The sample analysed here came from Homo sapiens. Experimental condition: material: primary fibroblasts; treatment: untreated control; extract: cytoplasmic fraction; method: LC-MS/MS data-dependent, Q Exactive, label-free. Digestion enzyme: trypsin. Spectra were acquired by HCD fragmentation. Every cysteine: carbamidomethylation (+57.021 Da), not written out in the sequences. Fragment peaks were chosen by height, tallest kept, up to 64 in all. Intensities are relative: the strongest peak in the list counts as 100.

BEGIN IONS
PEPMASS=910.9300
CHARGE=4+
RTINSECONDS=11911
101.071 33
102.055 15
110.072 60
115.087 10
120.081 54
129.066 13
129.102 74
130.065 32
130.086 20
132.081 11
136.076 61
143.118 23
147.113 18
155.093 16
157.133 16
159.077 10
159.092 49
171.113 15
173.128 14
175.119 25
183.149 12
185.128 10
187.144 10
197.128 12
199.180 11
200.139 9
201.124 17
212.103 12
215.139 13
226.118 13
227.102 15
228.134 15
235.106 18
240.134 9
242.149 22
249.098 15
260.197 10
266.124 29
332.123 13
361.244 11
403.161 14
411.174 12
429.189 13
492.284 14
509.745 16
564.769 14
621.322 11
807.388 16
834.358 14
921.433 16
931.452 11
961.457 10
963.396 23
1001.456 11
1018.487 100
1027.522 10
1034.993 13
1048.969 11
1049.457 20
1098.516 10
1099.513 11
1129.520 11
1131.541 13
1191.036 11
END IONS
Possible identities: {"HQYYNQEWTLWDRFEVQGLQPNGEEMTLK via the M+1 peak": 0.90}
Protein match: Ubiquitin-like modifier-activating enzyme 1 (UBA1, P22314)
Protein's organism: Homo sapiens
Observed mass: 3639.691 Da (M+1 peak)
Fragment annotation: 101.071 imm Q | 102.055 imm E | 110.072 imm H | 120.081 imm F | 129.102 y1-18 | 130.086 y1-17 | 136.076 imm Y | 143.118 int. GL-28 | 147.113 y1 | 159.092 imm W | 171.113 int. GL | 187.144 int. TL-28 | 197.128 int. TL-18 | 200.139 int. VQ-28 | 212.103 int. PN | 215.139 int. TL | 226.118 int. QP | 228.134 int. VQ | 242.149 int. LQ | 249.098 b2-17 | 260.197 y2 | 266.124 b2 | 361.244 y3 | 411.174 b3-18 | 429.189 b3 | 492.284 y4 | 509.745 y9^2+ | 564.769 y10-18^2+ | 621.322 y5 | 807.388 y7 | 834.358 b6 | 921.433 y8 | 963.396 b7 | 1001.456 y9-17 | 1018.487 y9 | 1048.969 b15^2+ | 1098.516 b16^2+ | 1129.520 y10-17 | 1191.036 b18^2+